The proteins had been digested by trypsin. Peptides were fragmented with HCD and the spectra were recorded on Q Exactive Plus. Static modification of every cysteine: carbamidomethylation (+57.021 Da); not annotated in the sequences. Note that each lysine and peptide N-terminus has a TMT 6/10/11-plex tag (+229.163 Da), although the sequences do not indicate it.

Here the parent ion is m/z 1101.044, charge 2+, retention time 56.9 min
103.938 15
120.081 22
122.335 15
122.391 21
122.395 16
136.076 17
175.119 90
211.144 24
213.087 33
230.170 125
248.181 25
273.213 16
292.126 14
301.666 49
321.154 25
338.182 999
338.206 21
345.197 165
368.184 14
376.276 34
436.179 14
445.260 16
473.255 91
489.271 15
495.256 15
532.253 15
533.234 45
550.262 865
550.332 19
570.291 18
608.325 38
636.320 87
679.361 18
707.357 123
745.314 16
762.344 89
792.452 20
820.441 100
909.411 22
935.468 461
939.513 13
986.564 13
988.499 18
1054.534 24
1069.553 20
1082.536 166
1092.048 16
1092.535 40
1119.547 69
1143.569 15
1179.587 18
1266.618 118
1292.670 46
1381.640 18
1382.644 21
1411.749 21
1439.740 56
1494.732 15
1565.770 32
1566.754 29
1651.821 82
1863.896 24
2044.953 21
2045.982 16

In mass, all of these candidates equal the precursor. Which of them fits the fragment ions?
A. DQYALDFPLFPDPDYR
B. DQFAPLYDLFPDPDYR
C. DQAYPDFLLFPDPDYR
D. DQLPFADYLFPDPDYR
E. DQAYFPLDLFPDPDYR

A. Number of matched b and y ions: 22 for A, 12 for B, 14 for C, 12 for D and 14 for E.

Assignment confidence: 99%
Peak identities: y1 at 175.119 | y2 at 338.182 | y4 at 550.262 | y6 at 762.344 | y7 at 909.411 | y9 at 1119.547 | y10 at 1266.618 | y11 at 1381.640 | y12 at 1494.732 | y13 at 1565.770 | b1 at 345.197 | b2 at 473.255 | b3 at 636.320 | b4 at 707.357 | b5 at 820.441 | b6 at 935.468 | b7 at 1082.536 | b8 at 1179.587 | b9 at 1292.670 | b10 at 1439.740 | b12 at 1651.821 | b14 at 1863.896 | y2-NH3 at 321.154 | y3-NH3 at 436.179 | y4-H2O at 532.253 | y4-NH3 at 533.234 | y6-NH3 at 745.314 | a2 at 445.260 | a3 at 608.325 | a4 at 679.361 | a7 at 1054.534 | a10 at 1411.749 | parent-NH3++ at 1092.535 | internal-PL at 211.144 | internal-PD at 213.087 | internal-PLFPD at 570.291 | Imm-F at 120.081 | Imm-Y at 136.076 | cleaved tag at 230.170 | y11 M+1 at 1382.644